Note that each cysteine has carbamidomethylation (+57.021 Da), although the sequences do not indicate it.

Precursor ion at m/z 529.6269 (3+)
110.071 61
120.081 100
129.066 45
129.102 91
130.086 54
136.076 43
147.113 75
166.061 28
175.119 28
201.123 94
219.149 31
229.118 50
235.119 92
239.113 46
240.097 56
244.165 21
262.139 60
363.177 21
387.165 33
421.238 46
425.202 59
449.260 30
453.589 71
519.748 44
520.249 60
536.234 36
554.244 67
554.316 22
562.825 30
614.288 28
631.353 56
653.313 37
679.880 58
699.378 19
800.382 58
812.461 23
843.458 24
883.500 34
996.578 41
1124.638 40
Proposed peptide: VEPHQLAIDRPSPK, almost certain
Modifications: none
Elemental formula: C70H115N21O21
Share of listed intensity explained: 47%
Bonds covered: 9 of 13
Taxon: Mus musculus
Neutral mass: 1585.859 Da
Peak assignments: {"201.123": "a2", "129.102": "y1-H2O", "147.113": "y1", "453.589": "y12^3", "110.071": "Imm-H", "679.880": "y12^2", "631.353": "y11^2", "130.086": "y1-NH3", "229.118": "b2", "421.238": "y11^3", "996.578": "y9", "1124.638": "y10", "883.500": "y8", "562.825": "y10^2", "812.461": "y7", "554.316": "y10-NH3^2", "244.165": "y2", "363.177": "internal PHQ", "699.378": "y6"}
Likely co-fragmented peptide: QQFVEYDK/2 at m/z 528.75, with y2 262.139, y3 425.202, y4 554.244, y5 653.313, y6 800.382

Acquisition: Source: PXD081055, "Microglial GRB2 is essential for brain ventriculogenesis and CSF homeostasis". Species sampled: Mus musculus. Experimental condition: material: whole brain; genotype: microglia-specific Grb2 knockout (Cx3cr1-Cre Grb2 fl/fl); health: hydrocephalus. The digest was prepared with trypsin. Fragmentation: HCD; instrument: Q Exactive Plus.